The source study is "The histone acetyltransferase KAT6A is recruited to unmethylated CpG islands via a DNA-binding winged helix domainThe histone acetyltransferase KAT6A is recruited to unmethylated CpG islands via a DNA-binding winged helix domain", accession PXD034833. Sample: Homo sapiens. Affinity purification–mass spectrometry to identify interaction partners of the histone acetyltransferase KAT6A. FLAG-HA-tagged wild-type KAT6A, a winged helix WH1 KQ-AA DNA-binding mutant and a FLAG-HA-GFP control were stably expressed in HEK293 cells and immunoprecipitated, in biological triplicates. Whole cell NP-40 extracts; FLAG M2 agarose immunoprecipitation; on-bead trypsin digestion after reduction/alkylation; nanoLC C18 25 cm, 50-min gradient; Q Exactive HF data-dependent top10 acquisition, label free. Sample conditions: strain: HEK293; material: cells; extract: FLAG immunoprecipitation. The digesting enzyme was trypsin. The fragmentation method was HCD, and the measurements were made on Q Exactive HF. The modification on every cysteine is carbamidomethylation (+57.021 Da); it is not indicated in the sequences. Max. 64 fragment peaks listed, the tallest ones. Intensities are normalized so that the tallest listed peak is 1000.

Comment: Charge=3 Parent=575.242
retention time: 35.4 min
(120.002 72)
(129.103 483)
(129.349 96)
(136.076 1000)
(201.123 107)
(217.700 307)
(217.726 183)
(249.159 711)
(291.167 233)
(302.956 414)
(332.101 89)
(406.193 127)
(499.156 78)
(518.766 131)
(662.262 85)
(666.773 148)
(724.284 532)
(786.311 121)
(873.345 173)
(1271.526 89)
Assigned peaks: 129.103 = y1-H2O | 136.076 = Y immonium | 249.159 = a2 | 291.167 = y3 | 406.193 = y4 | 666.773 = y12++ | 724.284 = y13++ | 786.311 = y7 | 873.345 = y8
Likeliest peptide: YIDSEDKSCGYN(+0.98)GSK (0.90)
Mods: deamidation on N12
Formula: C71H106N18O30S
Theoretical neutral mass: 1722.7043 Da
Explained intensity: 68%
Protein's organism: Homo sapiens
Neutral mass: 1722.704 Da
Residues whose order the peaks leave open: Y1-I2, S4-K7, C9-Y11, G13-K15